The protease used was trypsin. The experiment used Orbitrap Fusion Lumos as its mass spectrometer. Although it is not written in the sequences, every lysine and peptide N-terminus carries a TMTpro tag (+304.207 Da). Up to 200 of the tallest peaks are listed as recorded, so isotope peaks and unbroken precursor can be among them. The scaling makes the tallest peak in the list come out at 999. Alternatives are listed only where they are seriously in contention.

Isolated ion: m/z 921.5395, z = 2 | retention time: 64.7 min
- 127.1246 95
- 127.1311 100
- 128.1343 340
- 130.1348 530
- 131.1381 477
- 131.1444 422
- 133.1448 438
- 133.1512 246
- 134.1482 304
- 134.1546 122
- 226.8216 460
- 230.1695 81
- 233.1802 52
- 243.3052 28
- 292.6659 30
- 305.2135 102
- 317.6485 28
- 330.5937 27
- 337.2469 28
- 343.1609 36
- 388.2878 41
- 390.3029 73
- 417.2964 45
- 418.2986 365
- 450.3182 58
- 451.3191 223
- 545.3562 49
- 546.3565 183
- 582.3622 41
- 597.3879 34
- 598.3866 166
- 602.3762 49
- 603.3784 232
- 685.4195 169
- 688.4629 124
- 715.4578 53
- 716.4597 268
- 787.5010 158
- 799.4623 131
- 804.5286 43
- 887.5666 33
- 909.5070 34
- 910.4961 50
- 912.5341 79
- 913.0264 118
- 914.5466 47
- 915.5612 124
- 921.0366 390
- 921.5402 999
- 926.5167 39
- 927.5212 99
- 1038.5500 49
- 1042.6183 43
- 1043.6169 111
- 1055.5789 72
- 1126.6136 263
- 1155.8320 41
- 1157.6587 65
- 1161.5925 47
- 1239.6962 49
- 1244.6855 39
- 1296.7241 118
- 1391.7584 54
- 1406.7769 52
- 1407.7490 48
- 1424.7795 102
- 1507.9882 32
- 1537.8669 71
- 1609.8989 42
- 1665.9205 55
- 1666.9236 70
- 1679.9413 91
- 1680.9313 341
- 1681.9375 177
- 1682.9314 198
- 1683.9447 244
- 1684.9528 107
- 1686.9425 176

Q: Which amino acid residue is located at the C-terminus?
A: Lysine, K.

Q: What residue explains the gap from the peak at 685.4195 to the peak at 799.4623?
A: Gap 114.0428: asparagine (N), residue mass 114.0429.

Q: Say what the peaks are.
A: 451.3191 -> y1 +K, 598.3866 -> y2 +F, 685.4195 -> y3 +S, 799.4623 -> y4 +N, 927.5212 -> y5 +Q, 1055.5789 -> y6 +Q, 1126.6136 -> y7 +A, 1239.6962 -> y8 +I, 1296.7241 -> y9 +G, 1424.7795 -> y10 +Q, 418.2986 -> b1 +L, 546.3565 -> b2 +Q, 603.3784 -> b3 +G, 716.4597 -> b4 +I, 787.5010 -> b5 +A, 915.5612 -> b6 +Q, 1043.6169 -> b7 +Q, 1157.6587 -> b8 +N, 1244.6855 -> b9 +S, 1391.7584 -> b10 +F, 909.5070 -> y5-H2O, 910.4961 -> y5-NH3, 1038.5500 -> y6-NH3, 1406.7769 -> y10-H2O, 1407.7490 -> y10-NH3, 390.3029 -> a1, 688.4629 -> a4, 887.5666 -> a6, 912.5341 -> prec-H2O^2, 913.0264 -> prec-NH3^2, 921.5402 -> prec^2, 305.2135 -> whole tag, 127.1246 -> tag reporter, 127.1311 -> tag reporter, 128.1343 -> tag reporter, 130.1348 -> tag reporter, 131.1381 -> tag reporter, 131.1444 -> tag reporter, 133.1448 -> tag reporter, 133.1512 -> tag reporter, 134.1482 -> tag reporter, 134.1546 -> tag reporter

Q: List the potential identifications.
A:
* LQGIAQQNSFK (prob. 0.99)

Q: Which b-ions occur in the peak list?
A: b1, b2, b3, b4, b5, b6, b7, b8, b9 and b10.

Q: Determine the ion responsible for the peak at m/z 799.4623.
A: m/z 799.4623: y4, the last 4 residues (NSFK), charge 1+.

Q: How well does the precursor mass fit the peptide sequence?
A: By calculation the m/z is 921.5401, which means an error of -0.6 ppm.

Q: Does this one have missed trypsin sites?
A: Missed sites: 0.